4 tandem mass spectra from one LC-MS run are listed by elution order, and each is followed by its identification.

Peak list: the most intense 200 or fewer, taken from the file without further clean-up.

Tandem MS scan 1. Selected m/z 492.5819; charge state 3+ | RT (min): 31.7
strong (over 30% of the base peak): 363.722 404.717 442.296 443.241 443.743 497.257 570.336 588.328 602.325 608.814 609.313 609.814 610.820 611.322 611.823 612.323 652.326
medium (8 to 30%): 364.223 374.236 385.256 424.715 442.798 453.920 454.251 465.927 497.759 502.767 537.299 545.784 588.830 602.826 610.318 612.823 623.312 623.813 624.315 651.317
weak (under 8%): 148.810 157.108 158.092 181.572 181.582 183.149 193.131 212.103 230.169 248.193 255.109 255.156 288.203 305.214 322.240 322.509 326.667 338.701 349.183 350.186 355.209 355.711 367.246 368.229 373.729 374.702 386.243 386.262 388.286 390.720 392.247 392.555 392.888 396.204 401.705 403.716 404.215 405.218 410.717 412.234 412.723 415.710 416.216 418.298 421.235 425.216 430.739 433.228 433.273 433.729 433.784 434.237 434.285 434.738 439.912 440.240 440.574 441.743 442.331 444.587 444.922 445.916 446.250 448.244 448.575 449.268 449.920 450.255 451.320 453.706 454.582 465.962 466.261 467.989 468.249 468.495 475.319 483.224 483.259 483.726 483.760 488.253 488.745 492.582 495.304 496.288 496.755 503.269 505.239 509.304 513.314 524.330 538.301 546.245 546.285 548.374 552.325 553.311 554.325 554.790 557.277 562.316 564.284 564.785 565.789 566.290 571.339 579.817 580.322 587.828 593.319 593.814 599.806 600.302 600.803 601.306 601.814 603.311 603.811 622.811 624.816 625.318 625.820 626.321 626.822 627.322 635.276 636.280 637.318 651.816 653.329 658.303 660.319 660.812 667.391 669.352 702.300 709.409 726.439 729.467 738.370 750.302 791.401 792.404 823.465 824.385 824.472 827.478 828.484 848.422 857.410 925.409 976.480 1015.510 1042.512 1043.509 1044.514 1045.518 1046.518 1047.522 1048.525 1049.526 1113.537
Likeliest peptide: (+304.21)-S(+79.97)YDRGQPIR
Estimated confidence: almost certain
Close rivals: none
Error: -1.1 ppm
Bond coverage: 8 of 8
Protein: Kinesin-like protein KIF21B (Kif21b, Q9QXL1)
Organism: Mus musculus
Explained peaks: y2+ 288.203; y3+ 385.256; y3++ 193.131; y4+ 513.314; y5+ 570.336; y6+ 726.439; y6++ 363.722; y7++ 421.235; y8++ 502.767; b2+ 635.276; b3+ 750.302; b4++ 453.706; b6++ 546.245; b8++ 651.317; y1-H2O+ 157.108; y1-NH3+ 158.092; y3-H2O+ 367.246; y3-NH3+ 368.229; y4-H2O+ 495.304; y4-NH3+ 496.288; y5-NH3+ 553.311; y6-NH3+ 709.409; y6-NH3++ 355.209; y7-H2O++ 412.234; y7-NH3++ 412.723; b2-H3PO4+ 537.299; b3-H3PO4+ 652.326; b4-H3PO4++ 404.717; b5-H3PO4++ 433.228; b6-H3PO4++ 497.257; b7-H3PO4++ 545.784; b8-H3PO4++ 602.325; parent+++ 492.582; parent++ 738.370; intact tag 305.214; y6-NH3++ isotope 355.711; y6++ isotope 364.223; y3+ isotope 386.262; b4-H3PO4++ isotope 405.218; b5-H3PO4++ isotope 433.729; b6-H3PO4++ isotope 497.759; y8++ isotope 503.269; b2-H3PO4+ isotope 538.301; b7-H3PO4++ isotope 546.285; y5+ isotope 571.339; b8-H3PO4++ isotope 602.826; b2+ isotope 636.280; b8++ isotope 651.816; b3-H3PO4+ isotope 653.329

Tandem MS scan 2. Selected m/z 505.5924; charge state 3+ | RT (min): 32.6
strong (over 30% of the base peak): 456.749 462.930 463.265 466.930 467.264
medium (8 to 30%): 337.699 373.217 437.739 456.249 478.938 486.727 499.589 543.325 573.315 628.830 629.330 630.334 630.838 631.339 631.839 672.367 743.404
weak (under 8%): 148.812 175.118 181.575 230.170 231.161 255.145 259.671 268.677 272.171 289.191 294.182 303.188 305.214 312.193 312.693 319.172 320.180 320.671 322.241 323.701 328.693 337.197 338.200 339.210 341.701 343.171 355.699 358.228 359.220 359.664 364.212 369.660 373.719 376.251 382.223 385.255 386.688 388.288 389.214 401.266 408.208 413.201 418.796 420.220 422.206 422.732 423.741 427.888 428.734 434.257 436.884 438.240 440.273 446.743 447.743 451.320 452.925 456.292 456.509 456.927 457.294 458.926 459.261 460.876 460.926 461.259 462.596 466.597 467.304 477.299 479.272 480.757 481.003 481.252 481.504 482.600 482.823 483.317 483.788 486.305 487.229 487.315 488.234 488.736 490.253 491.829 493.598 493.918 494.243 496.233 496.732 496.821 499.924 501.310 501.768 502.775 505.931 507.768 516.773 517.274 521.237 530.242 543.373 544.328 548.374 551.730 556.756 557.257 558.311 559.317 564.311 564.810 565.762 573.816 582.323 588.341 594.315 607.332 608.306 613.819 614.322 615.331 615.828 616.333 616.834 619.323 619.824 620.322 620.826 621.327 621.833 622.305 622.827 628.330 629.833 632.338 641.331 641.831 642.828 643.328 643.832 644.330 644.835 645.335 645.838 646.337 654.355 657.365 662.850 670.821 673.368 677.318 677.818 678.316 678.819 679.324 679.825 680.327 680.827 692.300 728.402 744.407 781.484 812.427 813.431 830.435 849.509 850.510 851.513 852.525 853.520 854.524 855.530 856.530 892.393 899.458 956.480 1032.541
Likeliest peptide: (+304.21)-RGS(+79.97)SAESALPR
Estimated confidence: highly likely
Close rivals: (+304.21)-RGSS(+79.97)AESALPR, less likely
Error: -1.4 ppm
Bond coverage: 10 of 10
Protein: Striated muscle-specific serine/threonine-protein kinase (Speg, Q62407)
Organism: Mus musculus
Explained peaks (first sequence): y1+ 175.118; y2+ 272.171; y3+ 385.255; y4+ 456.292; y5+ 543.325; y6+ 672.367; y7+ 743.404; y8+ 830.435; b1++ 231.161; b2++ 259.671; b3++ 343.171; b4++ 386.688; b5++ 422.206; b6++ 486.727; b7++ 530.242; b8++ 565.762; b9++ 622.305; y2-NH3+ 255.145; y6-H2O+ 654.355; y8-H2O+ 812.427; y9-H3PO4+ 899.458; y10-H3PO4+ 956.480; b2-NH3+ 501.310; b3-H3PO4++ 294.182; b4-H3PO4++ 337.699; b5-H3PO4++ 373.217; b5-H2O++ 413.201; b6-H3PO4++ 437.739; b7-H3PO4++ 481.252; b7-H2O++ 521.237; b8-H3PO4+ 1032.541; b8-H3PO4++ 516.773; b8-H2O++ 556.756; b9-H3PO4++ 573.315; parent-H2O+++ 499.589; intact tag 305.214; b4-H3PO4++ isotope 338.200; b5-H3PO4++ isotope 373.719; b6-H3PO4++ isotope 438.240; b6++ isotope 487.229; parent-H2O+++ isotope 499.924; b8-H3PO4++ isotope 517.274; y5+ isotope 544.328; b8-H2O++ isotope 557.257; b9-H3PO4++ isotope 573.816; y6+ isotope 673.368; y7+ isotope 744.407; y8-H2O+ isotope 813.431

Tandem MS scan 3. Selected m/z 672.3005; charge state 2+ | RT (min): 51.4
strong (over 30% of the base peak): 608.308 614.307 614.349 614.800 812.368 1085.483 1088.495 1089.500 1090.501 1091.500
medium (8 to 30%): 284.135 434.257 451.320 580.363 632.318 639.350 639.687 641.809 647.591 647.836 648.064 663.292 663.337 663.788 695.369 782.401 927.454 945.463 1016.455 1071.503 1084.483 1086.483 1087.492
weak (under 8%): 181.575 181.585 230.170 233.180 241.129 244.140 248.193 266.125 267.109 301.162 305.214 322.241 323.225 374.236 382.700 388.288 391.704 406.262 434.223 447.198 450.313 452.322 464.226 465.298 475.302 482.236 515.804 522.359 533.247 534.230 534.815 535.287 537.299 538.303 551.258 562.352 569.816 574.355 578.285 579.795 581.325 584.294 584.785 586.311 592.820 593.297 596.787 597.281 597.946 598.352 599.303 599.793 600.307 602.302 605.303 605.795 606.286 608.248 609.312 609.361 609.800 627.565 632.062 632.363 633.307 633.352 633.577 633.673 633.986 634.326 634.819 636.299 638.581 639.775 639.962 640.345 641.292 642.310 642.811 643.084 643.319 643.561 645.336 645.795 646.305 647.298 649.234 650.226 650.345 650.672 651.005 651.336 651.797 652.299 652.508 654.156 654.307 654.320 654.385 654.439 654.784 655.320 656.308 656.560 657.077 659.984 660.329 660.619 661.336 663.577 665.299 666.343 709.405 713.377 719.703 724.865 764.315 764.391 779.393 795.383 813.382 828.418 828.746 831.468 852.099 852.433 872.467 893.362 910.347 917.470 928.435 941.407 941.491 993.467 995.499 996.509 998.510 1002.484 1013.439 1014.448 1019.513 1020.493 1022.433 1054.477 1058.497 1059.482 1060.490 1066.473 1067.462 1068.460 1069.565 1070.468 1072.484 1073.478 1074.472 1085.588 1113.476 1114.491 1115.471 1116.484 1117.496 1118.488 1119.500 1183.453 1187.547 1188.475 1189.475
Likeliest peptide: (+304.21)-EFNSYGS(+79.97)R
Estimated confidence: almost certain
Close rivals: none
Error: -1.1 ppm
Bond coverage: 6 of 7
Protein: Cytoplasmic aconitate hydratase (Aco1, P28271)
Organism: Mus musculus
Explained peaks: y5+ 649.234; y7+ 910.347; b1+ 434.257; b2+ 581.325; b3+ 695.369; b4+ 782.401; b5+ 945.463; b6+ 1002.484; y2-H3PO4+ 244.140; y3-H3PO4+ 301.162; y4-H3PO4+ 464.226; y5-H3PO4+ 551.258; y6-H3PO4+ 665.299; y7-H3PO4+ 812.368; b4-H2O+ 764.391; b5-H2O+ 927.454; b5-NH3+ 928.435; b7-H3PO4+ 1071.503; a1+ 406.262; a5+ 917.470; parent-H2O++ 663.292; intact tag 305.214; parent-H2O++ isotope 663.788

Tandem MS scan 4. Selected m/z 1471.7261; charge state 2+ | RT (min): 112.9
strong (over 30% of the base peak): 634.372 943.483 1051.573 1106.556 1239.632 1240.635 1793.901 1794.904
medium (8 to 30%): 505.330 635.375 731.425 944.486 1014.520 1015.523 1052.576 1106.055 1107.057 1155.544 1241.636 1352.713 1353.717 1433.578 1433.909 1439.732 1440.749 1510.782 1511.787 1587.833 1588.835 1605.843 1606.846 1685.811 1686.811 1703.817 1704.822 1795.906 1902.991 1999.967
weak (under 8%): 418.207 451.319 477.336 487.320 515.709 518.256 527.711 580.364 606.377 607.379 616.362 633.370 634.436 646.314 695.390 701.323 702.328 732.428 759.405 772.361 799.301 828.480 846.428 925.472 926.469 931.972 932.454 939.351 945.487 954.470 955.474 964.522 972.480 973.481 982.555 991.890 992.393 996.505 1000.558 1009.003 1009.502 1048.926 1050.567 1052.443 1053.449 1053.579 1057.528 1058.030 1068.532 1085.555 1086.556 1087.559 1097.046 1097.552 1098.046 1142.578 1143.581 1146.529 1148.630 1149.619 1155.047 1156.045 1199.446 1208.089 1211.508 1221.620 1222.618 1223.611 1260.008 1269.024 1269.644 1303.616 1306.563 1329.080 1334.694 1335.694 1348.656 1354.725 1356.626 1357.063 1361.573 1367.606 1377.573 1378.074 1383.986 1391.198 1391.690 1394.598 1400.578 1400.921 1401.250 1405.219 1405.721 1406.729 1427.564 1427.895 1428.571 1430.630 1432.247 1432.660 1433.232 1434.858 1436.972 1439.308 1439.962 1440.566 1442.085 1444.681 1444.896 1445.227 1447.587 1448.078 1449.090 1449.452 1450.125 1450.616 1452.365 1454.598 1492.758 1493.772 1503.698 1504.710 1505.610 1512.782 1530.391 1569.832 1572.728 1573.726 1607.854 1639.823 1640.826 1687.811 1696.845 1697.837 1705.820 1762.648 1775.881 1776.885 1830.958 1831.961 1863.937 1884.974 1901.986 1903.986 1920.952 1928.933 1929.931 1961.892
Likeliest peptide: (+304.21)-SLEPPPGS(+79.97)PGEASLPGAAPSLQDEVR
Estimated confidence: almost certain
Close rivals: none
Error: -0.6 ppm
Bond coverage: 20 of 25
Protein: Coiled-coil domain-containing protein 88B (Ccdc88b, Q4QRL3)
Organism: Mus musculus
Explained peaks: y4+ 518.256; y5+ 646.314; y6+ 759.405; y7+ 846.428; y8+ 943.483; y9+ 1014.520; y10+ 1085.555; y11+ 1142.578; y12+ 1239.632; y13+ 1352.713; y15+ 1510.782; y16+ 1639.823; y17+ 1696.845; y18+ 1793.901; y23++ 1155.047; b2+ 505.330; b3+ 634.372; b4+ 731.425; b5+ 828.480; b7+ 982.555; b10+ 1303.616; b11+ 1432.660; b12+ 1503.698; b14+ 1703.817; b17+ 1928.933; b18+ 1999.967; y8-H2O+ 925.472; y9-H2O+ 996.505; y10-NH3+ 1068.532; y12-H2O+ 1221.620; y18-H2O+ 1775.881; y18-NH3+ 1776.885; y19-H3PO4++ 931.972; y21-H3PO4++ 1009.003; y22-H3PO4++ 1057.528; y23-H3PO4++ 1106.055; y23-NH3++ 1146.529; b2-H2O+ 487.320; b3-H2O+ 616.362; b8-H3PO4+ 1051.573; b9-H3PO4+ 1148.630; b11-H3PO4+ 1334.694; b13-H3PO4+ 1492.758; b13-H2O+ 1572.728; b14-H3PO4+ 1605.843; b14-H2O+ 1685.811; b17-H3PO4+ 1830.958; b18-H3PO4+ 1901.986; a2+ 477.336; a3+ 606.377; a3+ isotope 607.379; b3+ isotope 635.375; b4+ isotope 732.428; y8+ isotope 944.486; y8+ 2nd isotope 945.487; y21-H3PO4++ isotope 1009.502; y9+ isotope 1015.523; b8-H3PO4+ isotope 1052.576; b8-H3PO4+ 2nd isotope 1053.579; y22-H3PO4++ isotope 1058.030; y10+ isotope 1086.556; y10+ 2nd isotope 1087.559; y11+ isotope 1143.581; y12-H2O+ isotope 1222.618; y12-H2O+ 2nd isotope 1223.611; y12+ isotope 1240.635; y12+ 2nd isotope 1241.636; b11-H3PO4+ isotope 1335.694; y13+ isotope 1353.717; y13+ 2nd isotope 1354.725; b13-H3PO4+ isotope 1493.772; b12+ isotope 1504.710; y15+ isotope 1511.787; y15+ 2nd isotope 1512.782; b13-H2O+ isotope 1573.726; b14-H3PO4+ isotope 1606.846; b14-H3PO4+ 2nd isotope 1607.854; y16+ isotope 1640.826; b14-H2O+ isotope 1686.811; b14-H2O+ 2nd isotope 1687.811; y17+ isotope 1697.837; b14+ isotope 1704.822; b14+ 2nd isotope 1705.820; y18+ isotope 1794.904; y18+ 2nd isotope 1795.906; b17-H3PO4+ isotope 1831.961; b18-H3PO4+ isotope 1902.991; b18-H3PO4+ 2nd isotope 1903.986; b17+ isotope 1929.931

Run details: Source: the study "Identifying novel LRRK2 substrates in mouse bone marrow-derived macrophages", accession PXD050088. Derived from Mus musculus. The study asks how the Parkinson's disease-linked LRRK2 G2019S variant, and a kinase-dead D1994A mutant, change LRRK2 substrate phosphorylation in mouse bone marrow-derived macrophages after lysosomal damage. Wild-type and mutant macrophages, untreated or treated with LLOMe, were compared by TMTpro 16-plex proteomics and phosphoproteomics with four replicates per condition. Cells lysed in urea buffer, reduced, alkylated, digested with LysC and trypsin, TMTpro 16-plex labelled and pooled. Phosphopeptides enriched by sequential metal oxide affinity chromatography (SMOAC), basic reversed-phase fractionated, analysed on an Orbitrap Eclipse with HCD MS2 or SPS MS3. The sample: material: bone marrow-derived macrophages. The digest was prepared with trypsin. Measured on Orbitrap Eclipse (CID).